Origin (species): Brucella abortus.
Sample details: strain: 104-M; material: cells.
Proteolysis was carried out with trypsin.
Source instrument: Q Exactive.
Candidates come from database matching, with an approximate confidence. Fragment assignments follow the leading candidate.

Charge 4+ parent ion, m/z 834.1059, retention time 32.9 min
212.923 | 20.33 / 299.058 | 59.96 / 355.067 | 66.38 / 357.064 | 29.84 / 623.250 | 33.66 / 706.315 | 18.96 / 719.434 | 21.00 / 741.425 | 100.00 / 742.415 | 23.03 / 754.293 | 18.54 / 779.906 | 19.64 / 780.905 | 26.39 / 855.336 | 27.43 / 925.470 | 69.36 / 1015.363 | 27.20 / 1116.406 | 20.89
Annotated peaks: y6 at 623.250, y7 +M at 754.293, y8 +T at 855.336, y9 +C[Carbamidomethyl] at 1015.363, y10 +T at 1116.406
Putative IDs:
* VPTSITC[Carbamidomethyl]DEC[Carbamidomethyl]SGSGAKPGSQPTTC[Carbamidomethyl]TMC[Carbamidomethyl]SGSGR (60%)
* none of these (40%)